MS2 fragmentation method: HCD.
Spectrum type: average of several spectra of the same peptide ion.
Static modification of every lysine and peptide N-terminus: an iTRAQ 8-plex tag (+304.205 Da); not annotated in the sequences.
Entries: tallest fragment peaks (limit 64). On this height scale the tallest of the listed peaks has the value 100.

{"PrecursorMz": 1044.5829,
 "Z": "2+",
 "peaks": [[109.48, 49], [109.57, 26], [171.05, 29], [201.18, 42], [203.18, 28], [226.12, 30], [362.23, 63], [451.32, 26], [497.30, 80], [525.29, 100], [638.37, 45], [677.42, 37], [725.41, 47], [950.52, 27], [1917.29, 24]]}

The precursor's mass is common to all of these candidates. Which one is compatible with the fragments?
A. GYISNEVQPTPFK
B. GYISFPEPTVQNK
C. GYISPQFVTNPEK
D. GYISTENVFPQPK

The answer is C. b and y ions that find a matching peak: 5 for A, 5 for B, 7 for C and 5 for D.

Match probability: 0.99
Peak annotations:
b2 525.29
a2 497.30
b1 362.23
b4 725.41
b3 638.37
y3 677.42
internal-PQ 226.12
b6 950.52
y1 451.32